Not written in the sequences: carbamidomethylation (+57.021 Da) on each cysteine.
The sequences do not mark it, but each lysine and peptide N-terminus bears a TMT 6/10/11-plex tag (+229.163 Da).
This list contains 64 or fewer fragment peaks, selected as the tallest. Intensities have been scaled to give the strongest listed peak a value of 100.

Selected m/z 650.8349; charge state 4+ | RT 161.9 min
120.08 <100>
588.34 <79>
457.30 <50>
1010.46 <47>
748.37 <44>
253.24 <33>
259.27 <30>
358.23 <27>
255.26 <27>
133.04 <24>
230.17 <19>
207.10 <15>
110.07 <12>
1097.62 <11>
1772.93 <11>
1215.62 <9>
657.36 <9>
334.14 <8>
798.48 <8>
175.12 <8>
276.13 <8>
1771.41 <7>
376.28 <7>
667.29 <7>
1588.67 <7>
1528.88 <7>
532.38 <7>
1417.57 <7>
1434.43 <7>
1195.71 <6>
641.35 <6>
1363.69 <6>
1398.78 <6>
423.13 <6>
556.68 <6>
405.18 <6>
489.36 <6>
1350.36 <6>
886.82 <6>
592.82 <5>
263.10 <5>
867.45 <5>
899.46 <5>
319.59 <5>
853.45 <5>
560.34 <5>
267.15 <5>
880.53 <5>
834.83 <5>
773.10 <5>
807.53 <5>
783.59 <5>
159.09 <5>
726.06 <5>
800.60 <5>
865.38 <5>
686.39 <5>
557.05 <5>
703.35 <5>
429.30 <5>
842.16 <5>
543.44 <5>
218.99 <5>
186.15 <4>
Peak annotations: 110.07 = H immonium; 120.08 = F immonium; 133.04 = C(cam) immonium; 175.12 = y1; 230.17 = cleaved tag; 263.10 = internal-FD; 276.13 = internal-FQ; 334.14 = internal-FDA; 358.23 = b1; 405.18 = internal-FQE; 423.13 = internal-CFD; 429.30 = a2; 457.30 = b2; 532.38 = y2; 560.34 = a3; 588.34 = b3; 748.37 = b4; 798.48 = y4; 853.45 = y12 2+; 867.45 = p 3+; 880.53 = y5-NH3; 1010.46 = b6; 1097.62 = y7
Best match: QVMCFDAFFQEAVHEKR
Est. probability: 99%
Modifications: only the fixed ones
Precursor mass error: +0.9 ppm
Backbone bonds with an ion: 10 of 16
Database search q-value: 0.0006
Organism: Mytilus galloprovincialis

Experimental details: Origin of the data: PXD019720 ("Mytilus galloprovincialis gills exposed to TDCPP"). Taxonomy: Mytilus galloprovincialis. Conditions of this sample: run type: fraction series; material: gills; mixed conditions: control, solvent control (acetone) and TDCPP 10 µg/L at 7 and 28 days; extract: high pH reversed-phase peptide fraction; fraction: fraction 6. The digest was prepared with trypsin. Data were collected on LTQ Orbitrap Elite.